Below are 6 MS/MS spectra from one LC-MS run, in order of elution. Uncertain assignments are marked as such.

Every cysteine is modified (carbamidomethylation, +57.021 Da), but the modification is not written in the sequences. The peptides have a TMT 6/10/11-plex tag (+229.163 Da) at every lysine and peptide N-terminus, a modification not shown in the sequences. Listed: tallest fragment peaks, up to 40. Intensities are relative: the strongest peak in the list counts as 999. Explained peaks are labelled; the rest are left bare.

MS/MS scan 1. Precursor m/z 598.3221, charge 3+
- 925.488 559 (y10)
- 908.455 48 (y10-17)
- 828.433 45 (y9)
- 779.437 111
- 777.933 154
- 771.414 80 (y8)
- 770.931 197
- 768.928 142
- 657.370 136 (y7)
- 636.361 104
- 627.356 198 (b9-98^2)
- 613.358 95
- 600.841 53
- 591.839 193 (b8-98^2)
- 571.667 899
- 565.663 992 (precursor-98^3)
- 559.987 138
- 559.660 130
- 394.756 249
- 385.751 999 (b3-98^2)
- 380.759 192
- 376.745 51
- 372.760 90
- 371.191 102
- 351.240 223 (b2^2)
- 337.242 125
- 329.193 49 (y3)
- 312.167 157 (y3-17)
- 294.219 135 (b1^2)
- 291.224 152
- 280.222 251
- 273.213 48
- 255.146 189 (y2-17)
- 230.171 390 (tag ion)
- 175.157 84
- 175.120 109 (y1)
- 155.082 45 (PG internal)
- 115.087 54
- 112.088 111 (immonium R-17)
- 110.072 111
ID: KNS[Phospho]PGNGSALGPR, near certain
Measured neutral mass: 1791.944 Da

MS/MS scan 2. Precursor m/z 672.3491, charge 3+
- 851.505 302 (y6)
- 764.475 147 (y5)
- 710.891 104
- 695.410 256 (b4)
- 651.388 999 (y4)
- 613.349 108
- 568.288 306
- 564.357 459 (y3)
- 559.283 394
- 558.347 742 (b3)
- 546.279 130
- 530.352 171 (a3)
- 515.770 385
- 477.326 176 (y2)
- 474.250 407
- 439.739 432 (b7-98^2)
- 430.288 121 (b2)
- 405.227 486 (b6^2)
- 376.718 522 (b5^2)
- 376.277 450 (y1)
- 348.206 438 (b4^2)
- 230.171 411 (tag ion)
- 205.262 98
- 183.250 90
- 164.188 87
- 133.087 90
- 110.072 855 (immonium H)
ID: ISQHGGS[Phospho]STSLSSTK, very likely / ISQHGGSS[Phospho]TSLSSTK, long shot / ISQHGGSST[Phospho]SLSSTK, long shot
Positional isomers that this scan does not fully resolve.
Measured neutral mass: 2014.025 Da

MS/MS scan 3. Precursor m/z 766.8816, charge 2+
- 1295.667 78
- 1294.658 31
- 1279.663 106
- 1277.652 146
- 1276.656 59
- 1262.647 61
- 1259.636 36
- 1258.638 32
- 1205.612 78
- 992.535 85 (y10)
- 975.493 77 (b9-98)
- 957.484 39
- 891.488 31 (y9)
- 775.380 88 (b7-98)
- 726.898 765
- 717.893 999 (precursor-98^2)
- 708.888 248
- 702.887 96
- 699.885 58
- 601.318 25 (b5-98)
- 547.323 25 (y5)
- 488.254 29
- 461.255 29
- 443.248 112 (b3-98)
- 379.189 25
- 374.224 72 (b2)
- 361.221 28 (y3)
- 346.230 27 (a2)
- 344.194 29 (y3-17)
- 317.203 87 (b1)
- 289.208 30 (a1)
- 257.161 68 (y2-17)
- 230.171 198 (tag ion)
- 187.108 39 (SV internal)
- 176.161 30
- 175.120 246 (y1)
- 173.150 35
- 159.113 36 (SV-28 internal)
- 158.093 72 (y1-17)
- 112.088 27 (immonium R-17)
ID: SGS[Phospho]TGSSLSVSVR, very likely / SGST[Phospho]GSSLSVSVR, long shot
Positional isomers that this scan does not fully resolve.
Measured neutral mass: 1531.749 Da

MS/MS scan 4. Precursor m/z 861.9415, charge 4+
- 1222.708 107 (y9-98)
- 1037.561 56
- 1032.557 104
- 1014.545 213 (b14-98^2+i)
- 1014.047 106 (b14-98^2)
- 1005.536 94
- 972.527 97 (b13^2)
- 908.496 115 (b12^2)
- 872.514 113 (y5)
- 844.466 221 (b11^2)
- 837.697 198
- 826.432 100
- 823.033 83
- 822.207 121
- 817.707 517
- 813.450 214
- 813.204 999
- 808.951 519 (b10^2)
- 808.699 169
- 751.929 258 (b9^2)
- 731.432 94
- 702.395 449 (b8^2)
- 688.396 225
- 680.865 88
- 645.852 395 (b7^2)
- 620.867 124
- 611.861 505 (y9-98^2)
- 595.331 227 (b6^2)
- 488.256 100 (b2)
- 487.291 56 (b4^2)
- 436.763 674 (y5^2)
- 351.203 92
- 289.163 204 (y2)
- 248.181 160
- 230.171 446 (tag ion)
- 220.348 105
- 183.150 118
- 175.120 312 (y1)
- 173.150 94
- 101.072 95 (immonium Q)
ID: EEQKSETLVNAQQT[Phospho]PLGT[Phospho]PKENR, near certain
Measured neutral mass: 3443.737 Da

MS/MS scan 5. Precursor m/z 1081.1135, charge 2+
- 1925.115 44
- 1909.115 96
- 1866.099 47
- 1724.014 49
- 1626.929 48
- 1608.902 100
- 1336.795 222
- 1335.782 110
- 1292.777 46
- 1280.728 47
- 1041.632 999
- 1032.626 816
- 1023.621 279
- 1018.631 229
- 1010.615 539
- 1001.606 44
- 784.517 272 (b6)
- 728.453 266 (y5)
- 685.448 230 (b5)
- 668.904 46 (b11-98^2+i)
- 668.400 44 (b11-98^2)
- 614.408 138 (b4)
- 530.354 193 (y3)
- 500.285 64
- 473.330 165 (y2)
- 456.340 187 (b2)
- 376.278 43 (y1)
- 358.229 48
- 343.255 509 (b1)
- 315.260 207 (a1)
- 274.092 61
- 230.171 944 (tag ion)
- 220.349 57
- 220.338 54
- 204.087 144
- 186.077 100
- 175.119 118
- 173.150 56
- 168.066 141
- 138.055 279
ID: LIGTAVPQRTS[Phospho]PTGPK, likely / LIGTAVPQRT[Phospho]SPTGPK, long shot
Positional isomers that this scan does not fully resolve.
Measured neutral mass: 2160.212 Da

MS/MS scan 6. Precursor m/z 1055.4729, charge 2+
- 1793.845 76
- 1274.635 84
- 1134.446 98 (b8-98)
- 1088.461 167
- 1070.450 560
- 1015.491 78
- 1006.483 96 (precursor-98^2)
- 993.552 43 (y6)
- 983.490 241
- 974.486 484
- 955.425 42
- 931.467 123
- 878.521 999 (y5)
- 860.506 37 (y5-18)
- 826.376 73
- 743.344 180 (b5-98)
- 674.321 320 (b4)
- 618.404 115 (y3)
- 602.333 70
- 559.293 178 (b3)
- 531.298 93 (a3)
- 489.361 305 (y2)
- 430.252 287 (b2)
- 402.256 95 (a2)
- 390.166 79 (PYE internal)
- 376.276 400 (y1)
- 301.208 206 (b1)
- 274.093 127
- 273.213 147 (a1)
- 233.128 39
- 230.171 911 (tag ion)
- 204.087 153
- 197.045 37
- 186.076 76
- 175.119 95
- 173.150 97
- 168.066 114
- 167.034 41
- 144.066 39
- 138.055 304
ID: AEEDS[Phospho]M[Oxidation]EDPYELK, near certain
Measured neutral mass: 2108.931 Da

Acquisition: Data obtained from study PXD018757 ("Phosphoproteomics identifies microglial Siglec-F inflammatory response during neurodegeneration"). The sample originates from Mus musculus. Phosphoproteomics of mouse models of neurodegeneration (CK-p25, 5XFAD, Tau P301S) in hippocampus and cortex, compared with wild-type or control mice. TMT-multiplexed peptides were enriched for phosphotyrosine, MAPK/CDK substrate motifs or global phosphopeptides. The sample: method: TMT labelled, phosphopeptide enrichment, LC-MS/MS. The peptides come from proteins digested with trypsin. Fragmentation by HCD.